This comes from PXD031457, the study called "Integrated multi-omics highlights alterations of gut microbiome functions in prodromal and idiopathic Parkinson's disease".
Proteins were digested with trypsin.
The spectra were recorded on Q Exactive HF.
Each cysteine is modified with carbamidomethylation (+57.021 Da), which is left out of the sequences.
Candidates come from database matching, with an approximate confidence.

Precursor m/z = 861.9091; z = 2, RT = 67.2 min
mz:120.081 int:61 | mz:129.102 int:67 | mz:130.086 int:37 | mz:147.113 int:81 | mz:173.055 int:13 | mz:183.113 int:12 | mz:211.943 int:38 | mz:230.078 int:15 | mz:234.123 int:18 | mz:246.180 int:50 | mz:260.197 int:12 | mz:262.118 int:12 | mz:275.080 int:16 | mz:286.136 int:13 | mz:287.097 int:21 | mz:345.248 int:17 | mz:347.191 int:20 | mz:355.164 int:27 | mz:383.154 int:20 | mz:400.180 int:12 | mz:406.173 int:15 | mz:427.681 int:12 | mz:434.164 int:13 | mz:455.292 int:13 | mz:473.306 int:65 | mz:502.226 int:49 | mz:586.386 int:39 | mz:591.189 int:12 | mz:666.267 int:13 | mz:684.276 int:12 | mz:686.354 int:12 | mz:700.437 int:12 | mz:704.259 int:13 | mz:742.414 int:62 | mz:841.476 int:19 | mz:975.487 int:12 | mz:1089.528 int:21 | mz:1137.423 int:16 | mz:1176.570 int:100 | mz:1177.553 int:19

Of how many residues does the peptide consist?
It contains 15 residues.

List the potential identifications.
IGDNFSNDCNIQVVK
Match probability: 99%

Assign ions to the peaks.
ion	m/z
imm. F	120.081
y(1)-H2O	129.102
y(1)-NH3	130.086
y(1)	147.113
GD internal	173.055
DN internal	230.078
NF-CO internal	234.123
y(2)	246.180
NF internal	262.118
CN internal	275.080
b(3)	286.136
GDN internal	287.097
y(3)	345.248
b(4)-NH3	383.154
b(4)	400.180
GDNF internal	434.164
y(4)-H2O	455.292
y(4)	473.306
y(5)	586.386
y(6)	700.437
y(8)	975.487
y(9)	1089.528
b(10)	1137.423
y(10)	1176.570